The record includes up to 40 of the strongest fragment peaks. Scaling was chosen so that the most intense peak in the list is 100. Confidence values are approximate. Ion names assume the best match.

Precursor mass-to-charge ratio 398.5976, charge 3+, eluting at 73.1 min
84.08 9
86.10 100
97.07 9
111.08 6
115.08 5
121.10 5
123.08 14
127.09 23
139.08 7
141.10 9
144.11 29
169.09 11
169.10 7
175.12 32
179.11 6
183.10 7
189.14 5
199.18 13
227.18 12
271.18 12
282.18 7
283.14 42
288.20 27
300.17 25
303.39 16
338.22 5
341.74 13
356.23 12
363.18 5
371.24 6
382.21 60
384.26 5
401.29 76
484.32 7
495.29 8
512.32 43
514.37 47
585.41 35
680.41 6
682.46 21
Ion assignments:
imm. L/I 86.10
PA-CO internal 141.10
a1 144.11
PA internal 169.10
y1 175.12
II-CO internal 199.18
II internal 227.18
y2-NH3 271.18
LPA internal 282.18
b2-NH3 283.14
y2 288.20
b2 300.17
y6++ 341.74
a3 371.24
b3-NH3 382.21
y3-NH3 384.26
y3 401.29
a4 484.32
b4-NH3 495.29
b4 512.32
y4 514.37
y5 585.41
b6 680.41
y6 682.46
Suggested sequence: K[Carbamyl]QVLPAIIIR, 0.65 / [Carbamyl]-KQVLPAIIIR, 0.25
The fragments leave the site open.
Organism: Methanococcus maripaludis

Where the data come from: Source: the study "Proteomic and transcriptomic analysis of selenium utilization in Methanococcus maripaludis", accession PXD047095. The sample was taken from Methanococcus maripaludis. Cell pellets lysed in urea/thiourea, reduced with DTT, alkylated with iodoacetamide, trypsin digested, ZipTip C18 desalted; nanoLC on Acclaim PepMap C18 with label-free DDA on a Q Exactive HF via NanoMate. The sample: strain: JJ (DSM 2067); genome: CP026606; material: cells; medium: McSe medium. enzyme=trypsin. Fragmentation mode: HCD.